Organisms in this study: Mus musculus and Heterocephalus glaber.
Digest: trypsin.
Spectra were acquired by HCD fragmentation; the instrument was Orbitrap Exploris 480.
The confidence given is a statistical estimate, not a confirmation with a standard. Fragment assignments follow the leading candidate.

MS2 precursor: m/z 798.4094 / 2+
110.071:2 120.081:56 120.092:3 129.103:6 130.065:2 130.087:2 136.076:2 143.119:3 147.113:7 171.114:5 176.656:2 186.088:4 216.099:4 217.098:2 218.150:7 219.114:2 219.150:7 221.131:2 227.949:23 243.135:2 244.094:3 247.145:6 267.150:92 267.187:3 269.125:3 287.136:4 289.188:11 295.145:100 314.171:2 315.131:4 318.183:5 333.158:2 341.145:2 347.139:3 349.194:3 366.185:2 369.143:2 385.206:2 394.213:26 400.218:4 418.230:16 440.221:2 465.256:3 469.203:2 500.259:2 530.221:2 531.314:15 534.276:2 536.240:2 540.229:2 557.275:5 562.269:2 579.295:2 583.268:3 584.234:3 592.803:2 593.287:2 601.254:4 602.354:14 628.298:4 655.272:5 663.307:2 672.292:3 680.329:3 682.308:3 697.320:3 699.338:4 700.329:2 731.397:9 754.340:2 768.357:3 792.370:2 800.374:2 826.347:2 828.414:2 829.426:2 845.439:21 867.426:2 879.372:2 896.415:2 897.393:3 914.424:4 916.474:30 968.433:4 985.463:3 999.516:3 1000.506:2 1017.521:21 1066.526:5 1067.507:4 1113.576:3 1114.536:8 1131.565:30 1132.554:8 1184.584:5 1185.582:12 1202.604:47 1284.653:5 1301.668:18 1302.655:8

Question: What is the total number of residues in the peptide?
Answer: 15 amino acid residues.

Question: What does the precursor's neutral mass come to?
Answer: M = (m/z − 1.00728) × 2 = 1594.804 Da.

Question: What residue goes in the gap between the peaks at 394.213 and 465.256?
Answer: Delta = 71.043; match: alanine (A) (residue mass 71.037).

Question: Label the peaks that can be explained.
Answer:
147.113,y1 +K
218.150,y2 +A
289.188,y3 +A
418.230,y4 +E
531.314,y5 +L
602.354,y6 +A
731.397,y7 +E
845.439,y8 +N
916.474,y9 +A
1017.521,y10 +T
1131.565,y11 +N
1202.604,y12 +A
1301.668,y13 +V
295.145,b2 +FF
394.213,b3 +V
465.256,b4 +A
579.295,b5 +N
129.103,y1-H2O
130.087,y1-NH3
400.218,y4-H2O
828.414,y8-NH3
999.516,y10-H2O
1000.506,y10-NH3
500.259,y10-H2O++
1114.536,y11-NH3
557.275,y11-H2O++
1184.584,y12-H2O
1185.582,y12-NH3
592.803,y12-H2O++
593.287,y12-NH3++
1284.653,y13-NH3
562.269,b5-NH3
663.307,b6-NH3
267.150,a2
143.119,int. VA-CO
171.114,int. VA
186.088,int. AN
216.099,int. NT
219.150,int. FV-CO
243.135,int. LE
244.094,int. NE
247.145,int. FV
269.125,int. ANT-H2O
287.136,int. ANT
314.171,int. EAL
315.131,int. ANE
318.183,int. FVA
385.206,int. ALEA
120.081,imm(F)

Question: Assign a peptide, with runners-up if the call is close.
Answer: FFVANTANEALEAAK (99%)

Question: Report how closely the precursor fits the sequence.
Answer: The calculated value is m/z 798.4068, and the resulting error is +3.2 ppm.

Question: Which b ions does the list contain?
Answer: b2, b3, b4 and b5.

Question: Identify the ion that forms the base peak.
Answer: m/z: 295.145 | Ion: b2 | Description: the first 2 residues (FF), charge 1+

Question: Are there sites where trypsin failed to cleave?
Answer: Count: 0.